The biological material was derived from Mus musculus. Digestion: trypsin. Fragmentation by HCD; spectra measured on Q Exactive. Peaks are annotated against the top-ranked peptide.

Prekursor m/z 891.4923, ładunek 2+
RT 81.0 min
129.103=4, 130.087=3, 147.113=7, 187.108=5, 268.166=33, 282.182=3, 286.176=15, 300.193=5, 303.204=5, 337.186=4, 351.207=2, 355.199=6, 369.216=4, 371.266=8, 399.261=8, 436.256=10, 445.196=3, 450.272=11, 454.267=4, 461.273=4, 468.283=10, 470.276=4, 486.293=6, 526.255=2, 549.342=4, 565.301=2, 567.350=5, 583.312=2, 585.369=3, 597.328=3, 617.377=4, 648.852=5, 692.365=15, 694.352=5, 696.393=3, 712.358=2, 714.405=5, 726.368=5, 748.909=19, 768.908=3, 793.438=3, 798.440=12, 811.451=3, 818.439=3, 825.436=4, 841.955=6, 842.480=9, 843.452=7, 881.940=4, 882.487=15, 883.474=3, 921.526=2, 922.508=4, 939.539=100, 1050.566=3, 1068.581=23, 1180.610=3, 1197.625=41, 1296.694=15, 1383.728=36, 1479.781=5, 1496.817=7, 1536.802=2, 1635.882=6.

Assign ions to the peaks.
- 939.539: y9
- 1197.625: y11
- 1383.728: y13
- 268.166: b3-H2O
- 1068.581: y10
- 748.909: y14++
- 882.487: prec-H2O++
- 1296.694: y12
- 692.365: y13++
- 286.176: b3
- 798.440: y15++
- 468.283: b5-H2O
- 842.480: y8
- 399.261: b4
- 371.266: a4
- 843.452: b8
- 1496.817: y14
- 147.113: y1
- 841.955: y16++
- 486.293: b5
- 1635.882: b16
- 303.204: y3
- 648.852: y12++
- 567.350: b6-H2O
- 1479.781: b14
- 187.108: b2
- 714.405: b7
- 300.193: SVI internal
- 470.276: y9++
- 825.436: b8-H2O
- 129.103: y1-H2O
- 922.508: y9-NH3
- 617.377: y6
- 461.273: y5
- 585.369: b6
- 130.087: y1-NH3
- 1050.566: y10-H2O
- 282.182: SVI-H2O internal
- 1180.610: y11-NH3
- 696.393: b7-H2O
- 445.196: SVEE internal
- 768.908: b15++
- 818.439: b16++
- 921.526: y9-H2O
- 1536.802: b15

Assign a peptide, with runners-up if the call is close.
1. VSVISVEEPPQRSAGVK, probability 99%

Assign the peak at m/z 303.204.
Assignment for m/z 303.204: y3, i.e. the last 3 residues (GVK), charge 1+.